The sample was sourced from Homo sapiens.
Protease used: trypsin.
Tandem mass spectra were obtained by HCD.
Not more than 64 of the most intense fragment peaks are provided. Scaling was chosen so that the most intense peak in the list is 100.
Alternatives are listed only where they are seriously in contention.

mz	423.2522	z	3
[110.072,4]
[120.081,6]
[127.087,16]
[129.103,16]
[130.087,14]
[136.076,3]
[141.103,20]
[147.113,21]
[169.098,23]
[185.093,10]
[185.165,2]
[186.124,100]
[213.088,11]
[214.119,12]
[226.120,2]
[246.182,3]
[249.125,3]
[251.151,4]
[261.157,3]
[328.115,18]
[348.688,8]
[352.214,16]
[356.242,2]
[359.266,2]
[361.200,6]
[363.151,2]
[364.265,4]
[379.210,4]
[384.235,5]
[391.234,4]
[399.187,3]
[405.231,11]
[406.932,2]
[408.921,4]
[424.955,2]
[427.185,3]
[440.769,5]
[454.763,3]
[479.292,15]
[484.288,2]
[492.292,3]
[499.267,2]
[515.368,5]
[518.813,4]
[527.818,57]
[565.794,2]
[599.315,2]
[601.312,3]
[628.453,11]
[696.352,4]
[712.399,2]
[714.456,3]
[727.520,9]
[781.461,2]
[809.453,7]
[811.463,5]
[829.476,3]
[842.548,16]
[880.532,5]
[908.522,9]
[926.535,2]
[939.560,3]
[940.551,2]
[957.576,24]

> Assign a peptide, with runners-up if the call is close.
NVPDDVLRLVK - 99%

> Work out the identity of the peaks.
147.11  y1
246.18  y2
359.27  y3
515.37  y4
628.45  y5
727.52  y6
364.27  y6++
842.55  y7
957.58  y8
479.29  y8++
527.82  y9++
352.21  y9+++
214.12  b2
129.10  y1-H2O
130.09  y1-NH3
939.56  y8-H2O
940.55  y8-NH3
518.81  y9-H2O++
186.12  a2
185.09  int PD-CO
213.09  int PD
328.12  int PDD
427.19  int VPDD
484.29  int DVLR